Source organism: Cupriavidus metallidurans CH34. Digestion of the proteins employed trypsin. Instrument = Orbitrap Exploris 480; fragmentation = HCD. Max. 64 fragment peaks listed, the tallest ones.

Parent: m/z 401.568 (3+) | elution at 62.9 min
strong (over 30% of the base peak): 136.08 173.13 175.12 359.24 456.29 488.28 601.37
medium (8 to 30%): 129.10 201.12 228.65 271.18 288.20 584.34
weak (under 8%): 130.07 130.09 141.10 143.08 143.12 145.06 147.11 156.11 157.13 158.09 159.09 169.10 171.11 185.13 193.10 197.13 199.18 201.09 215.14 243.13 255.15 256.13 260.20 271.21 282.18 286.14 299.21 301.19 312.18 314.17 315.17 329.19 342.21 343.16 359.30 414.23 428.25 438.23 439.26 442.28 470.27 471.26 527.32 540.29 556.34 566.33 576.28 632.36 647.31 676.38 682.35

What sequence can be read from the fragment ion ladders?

Taking the precursor at m/z 401.568 with its charge of 3+, we get a neutral mass of 1201.682 Da.

y ions: C-terminus first, starting mass water plus a proton (19.018):
y1 175.12: +156.10 = R
y2 288.20: +113.08 = L/I
y3 359.24: +71.04 = A
y4 456.29: +97.05 = P
y6 676.38: +220.09 = a gap that may be G + Y (this step gives no order)
What remains between the final y ion and the whole peptide (MH+)? 526.31 = an unread stretch

b fragments, read from the N-terminus, starting with one proton (1.007):
b(n) 414.23: +413.22 = an unread stretch
b(n) 527.32: +113.09 = L/I
b(n) 584.34: +57.02 = G

From b 584.34, y 456.29 and the neutral mass: 163.07 = Y

So far the sequence reads <413.22>LGYPALR, with masses in place of the unread parts. Mass does not tell L from I, so L stands for either.

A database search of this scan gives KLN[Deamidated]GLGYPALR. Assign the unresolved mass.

413.22: KLN[Deamidated]G, 413.227 by calculation
Total: 1201.682 Da calculated, 1201.682 Da from the precursor.

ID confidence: fairly high, 95%
Peak identities:
136.08 → imm(Y)
456.29 → y4
175.12 → y1
359.24 → y3
228.65 → y4++
584.34 → b6
288.20 → y2
271.18 → y2-NH3
141.10 → internal PA-CO
169.10 → internal PA
158.09 → y1-NH3
143.12 → internal GL-CO
343.16 → internal N[Deamidated]GLG
157.13 → internal AL-CO
439.26 → y4-NH3
414.23 → b4
342.21 → y3-NH3
556.34 → a6
185.13 → internal AL
566.33 → b6-H2O
286.14 → internal LN[Deamidated]G
676.38 → y6
282.18 → internal PAL
171.11 → internal GL
527.32 → b5